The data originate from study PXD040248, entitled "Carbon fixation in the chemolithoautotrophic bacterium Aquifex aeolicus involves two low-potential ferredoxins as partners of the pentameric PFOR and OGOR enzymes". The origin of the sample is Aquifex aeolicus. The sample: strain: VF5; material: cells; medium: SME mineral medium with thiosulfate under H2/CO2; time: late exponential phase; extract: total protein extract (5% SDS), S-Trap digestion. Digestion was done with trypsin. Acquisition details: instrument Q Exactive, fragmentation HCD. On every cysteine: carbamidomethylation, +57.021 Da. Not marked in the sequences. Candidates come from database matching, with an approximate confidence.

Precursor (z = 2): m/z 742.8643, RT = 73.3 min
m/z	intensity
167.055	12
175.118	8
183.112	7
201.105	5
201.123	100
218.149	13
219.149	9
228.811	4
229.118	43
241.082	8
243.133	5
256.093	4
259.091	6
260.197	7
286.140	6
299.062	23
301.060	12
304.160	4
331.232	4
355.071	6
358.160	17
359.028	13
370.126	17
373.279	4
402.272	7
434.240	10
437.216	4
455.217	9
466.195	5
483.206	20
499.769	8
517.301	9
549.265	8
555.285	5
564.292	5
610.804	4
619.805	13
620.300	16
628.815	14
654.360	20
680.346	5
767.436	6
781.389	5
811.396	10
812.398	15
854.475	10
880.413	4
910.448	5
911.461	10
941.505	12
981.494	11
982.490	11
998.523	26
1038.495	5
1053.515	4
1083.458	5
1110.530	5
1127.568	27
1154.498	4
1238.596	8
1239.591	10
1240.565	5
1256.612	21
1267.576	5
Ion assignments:
- a2+, 201.123
- y2+, 218.149
- b2+, 229.118
- EE-H2O internal, 241.082
- IE internal, 243.133
- EE internal, 259.091
- y3+, 331.232
- b3+, 358.160
- y4+, 402.272
- IHDA internal, 437.216
- y10++, 499.769
- y5+, 517.301
- y11-H2O++, 555.285
- y11++, 564.292
- y12-H2O++, 619.805
- y12-NH3++, 620.300
- y12++, 628.815
- y6+, 654.360
- y7+, 767.436
- y8+, 854.475
- y9+, 941.505
- y10-NH3+, 981.494
- y10-NH3+ M+1, 982.490
- y10+, 998.523
- b10+, 1083.458
- y11-NH3+, 1110.530
- y11+, 1127.568
- b11+, 1154.498
- y12-H2O+, 1238.596
- y12-NH3+, 1239.591
- y12+, 1256.612
- b12+, 1267.576
First choice: DIEEGSSIHDALAK (near certain, 99%)
Modified residues: none
Mass error: -0.9 ppm
Intensity explained: 63%
From protein: Fimbrial assembly protein PilC (pilC1, O66951)
Species: Aquifex aeolicus
Measured neutral mass: 1483.714 Da